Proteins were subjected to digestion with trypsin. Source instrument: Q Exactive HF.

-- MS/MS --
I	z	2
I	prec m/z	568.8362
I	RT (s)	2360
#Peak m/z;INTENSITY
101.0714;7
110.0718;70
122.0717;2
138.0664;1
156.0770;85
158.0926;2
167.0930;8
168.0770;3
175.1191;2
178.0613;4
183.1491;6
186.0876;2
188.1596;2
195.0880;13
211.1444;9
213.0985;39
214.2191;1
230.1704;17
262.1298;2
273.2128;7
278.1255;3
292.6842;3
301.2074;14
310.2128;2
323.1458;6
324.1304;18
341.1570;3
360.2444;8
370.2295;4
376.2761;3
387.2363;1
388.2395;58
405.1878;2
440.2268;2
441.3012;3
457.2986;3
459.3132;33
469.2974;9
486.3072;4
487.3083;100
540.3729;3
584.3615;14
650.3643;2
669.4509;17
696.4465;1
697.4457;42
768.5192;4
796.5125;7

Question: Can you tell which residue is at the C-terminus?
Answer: Residue: histidine (H).

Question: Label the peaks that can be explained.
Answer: {"156.08": "y1+ +H", "213.10": "y2+ +G", "341.16": "y3+ +Q", "440.23": "y4+ +V", "650.36": "y6+ +PL", "301.21": "b1+ +[TMT6plex]-A", "388.24": "b2+ +S", "487.31": "b3+ +V", "584.36": "b4+ +P", "697.45": "b5+ +L", "796.51": "b6+ +V", "138.07": "y1-H2O+", "195.09": "y2-H2O+", "323.15": "y3-H2O+", "324.13": "y3-NH3+", "370.23": "b2-H2O+", "469.30": "b3-H2O+", "273.21": "a1+", "360.24": "a2+", "459.31": "a3+", "669.45": "a5+", "768.52": "a6+", "158.09": "internal-QG-CO", "183.15": "internal-PL-CO", "186.09": "internal-QG", "211.14": "internal-PL", "310.21": "internal-VPL", "101.07": "immonium Q", "110.07": "immonium H", "230.17": "tag ion"}

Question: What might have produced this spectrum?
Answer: [TMT6plex]-ASVPLVQGH, probability 0.99

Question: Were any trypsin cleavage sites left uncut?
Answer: None.

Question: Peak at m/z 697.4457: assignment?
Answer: m/z 697.4457 is labelled b5+, which refers to the first 5 residues (ASVPL), charge 1+.